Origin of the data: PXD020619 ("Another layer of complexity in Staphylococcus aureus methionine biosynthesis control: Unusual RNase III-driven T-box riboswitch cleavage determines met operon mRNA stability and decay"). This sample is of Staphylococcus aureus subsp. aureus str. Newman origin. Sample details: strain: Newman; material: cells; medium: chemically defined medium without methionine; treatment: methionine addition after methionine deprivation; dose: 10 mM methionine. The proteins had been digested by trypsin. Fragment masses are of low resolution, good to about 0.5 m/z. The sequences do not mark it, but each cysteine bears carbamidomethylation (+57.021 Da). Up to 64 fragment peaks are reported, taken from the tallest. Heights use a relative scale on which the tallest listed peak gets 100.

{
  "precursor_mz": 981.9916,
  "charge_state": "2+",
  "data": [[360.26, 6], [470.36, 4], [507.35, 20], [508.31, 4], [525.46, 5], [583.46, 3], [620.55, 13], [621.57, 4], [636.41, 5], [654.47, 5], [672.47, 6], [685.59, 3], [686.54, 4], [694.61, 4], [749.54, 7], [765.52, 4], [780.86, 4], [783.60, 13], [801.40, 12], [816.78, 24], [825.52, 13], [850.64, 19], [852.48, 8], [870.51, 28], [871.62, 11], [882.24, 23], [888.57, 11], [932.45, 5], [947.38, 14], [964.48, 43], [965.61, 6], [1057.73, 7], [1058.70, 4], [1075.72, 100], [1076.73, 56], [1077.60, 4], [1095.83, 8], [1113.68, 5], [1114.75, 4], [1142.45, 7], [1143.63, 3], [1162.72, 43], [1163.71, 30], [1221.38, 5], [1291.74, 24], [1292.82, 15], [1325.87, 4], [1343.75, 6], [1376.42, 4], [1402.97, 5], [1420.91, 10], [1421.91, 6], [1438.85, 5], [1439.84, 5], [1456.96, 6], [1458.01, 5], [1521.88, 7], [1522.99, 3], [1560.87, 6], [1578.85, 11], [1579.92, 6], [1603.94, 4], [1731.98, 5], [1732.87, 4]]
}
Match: SLLAGTEESPGATEIFQGR, probability 99%
Mass error: -0.4 ppm
Share of listed intensity explained: 80%
Bond coverage: 14 of 18
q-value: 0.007
Organism: Staphylococcus aureus
Peptide ends: one end was not made by the enzyme
Residues the ladder does not order: S1-L2, P10-A12, G18-R19
Ion assignments:
360.26  y(3)
507.35  y(4)
620.55  y(5)
749.54  y(6)
850.64  y(7)
1075.72  y(10)
1162.72  y(11)
1291.74  y(12)
1420.91  y(13)
1521.88  y(14)
1578.85  y(15)
825.52  y(16)²⁺
882.24  y(17)²⁺
672.47  b(7)
801.40  b(8)
888.57  b(9)
1113.68  b(12)
1343.75  b(14)
1456.96  b(15)
1603.94  b(16)
1731.98  b(17)
1057.73  y(10)-H2O
1560.87  y(15)-H2O
816.78  y(16)-H2O²⁺
525.46  b(6)-H2O
654.47  b(7)-H2O
783.60  b(8)-H2O
870.51  b(9)-H2O
1325.87  b(14)-H2O
1438.85  b(15)-H2O
1439.84  b(15)-NH3
508.31  y(4) M+1
621.57  y(5) M+1
871.62  b(9)-H2O M+1
1076.73  y(10) M+1
1114.75  b(12) M+1
1163.71  y(11) M+1
1292.82  y(12) M+1
1421.91  y(13) M+1
1458.01  b(15) M+1
1522.99  y(14) M+1
1579.92  y(15) M+1
1732.87  b(17) M+1